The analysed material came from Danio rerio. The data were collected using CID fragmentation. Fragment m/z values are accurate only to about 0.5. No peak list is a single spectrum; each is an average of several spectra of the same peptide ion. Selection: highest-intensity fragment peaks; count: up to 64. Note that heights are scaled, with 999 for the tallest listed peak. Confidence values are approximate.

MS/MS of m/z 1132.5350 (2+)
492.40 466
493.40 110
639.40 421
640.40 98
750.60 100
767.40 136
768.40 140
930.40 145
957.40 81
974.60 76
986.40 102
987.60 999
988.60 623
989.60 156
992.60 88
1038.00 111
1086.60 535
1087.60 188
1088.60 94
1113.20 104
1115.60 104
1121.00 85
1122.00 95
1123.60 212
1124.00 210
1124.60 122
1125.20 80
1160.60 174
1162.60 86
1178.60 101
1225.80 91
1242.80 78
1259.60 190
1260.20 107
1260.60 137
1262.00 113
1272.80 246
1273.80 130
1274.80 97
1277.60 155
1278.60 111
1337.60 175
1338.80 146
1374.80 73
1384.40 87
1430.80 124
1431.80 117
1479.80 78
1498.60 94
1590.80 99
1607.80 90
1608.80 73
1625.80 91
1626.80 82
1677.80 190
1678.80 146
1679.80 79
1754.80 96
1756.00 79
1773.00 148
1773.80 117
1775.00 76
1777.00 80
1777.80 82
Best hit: VGSIMVSC(cam)GTWVGYQFPGYR
Estimated confidence: 0.99
Also possible: nothing close
Molecular formula: C103H150N26O28S2
Order taken from the database: V1-M5, G9-T10, P17-R20
Fragment ions: y8 (987.60), y8 M+1 (988.60), y9 (1086.60), y4 (492.40), y5 (639.40), y10 (1272.80), precursor-H2O^2+ (1123.60), y14 (1677.80), b12-H2O (1259.60), y9 M+1 (1087.60), b11-H2O (1160.60), b12 (1277.60), b16 (1773.00), y14 M+1 (1678.80), y7 (930.40), y6 (767.40), y10 M+1 (1273.80), y12 (1430.80), b16 M+1 (1773.80), y12 M+1 (1431.80), b12 M+1 (1278.60), y4 M+1 (493.40), b11 (1178.60), y13 (1590.80), y5 M+1 (640.40), b16-H2O (1754.80), b15 (1625.80), b15-H2O (1607.80), b10 (992.60), b15 M+1 (1626.80), y15 M+1 (1777.80), y15 (1777.00), b14-H2O (1479.80), b10-H2O (974.60)